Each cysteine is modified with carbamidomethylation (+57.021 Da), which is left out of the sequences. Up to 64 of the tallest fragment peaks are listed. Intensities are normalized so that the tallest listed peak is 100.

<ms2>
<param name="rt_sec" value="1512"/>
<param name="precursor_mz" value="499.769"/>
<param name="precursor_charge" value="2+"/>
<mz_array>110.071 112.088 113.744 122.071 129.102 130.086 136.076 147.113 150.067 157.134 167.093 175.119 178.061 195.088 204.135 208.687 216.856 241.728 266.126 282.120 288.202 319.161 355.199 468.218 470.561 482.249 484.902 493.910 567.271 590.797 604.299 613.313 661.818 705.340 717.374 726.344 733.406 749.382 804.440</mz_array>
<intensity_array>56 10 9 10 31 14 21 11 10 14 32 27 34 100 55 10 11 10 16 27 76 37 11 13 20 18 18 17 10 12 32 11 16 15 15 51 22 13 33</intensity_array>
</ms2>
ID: GHATTVIDGK 99%
Modified residues: none | Backbone bonds with an ion: 6 of 9 | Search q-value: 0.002 | Measured neutral mass: 997.523 Da
Ions assigned:
147.113	y1
204.135	y2
319.161	y3
733.406	y7
804.440	y8
195.088	b2
266.126	b3
468.218	b5
129.102	y1-H2O
130.086	y1-NH3
167.093	a2
110.071	imm(H)

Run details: Protease: trypsin. MS2 fragmentation method: HCD.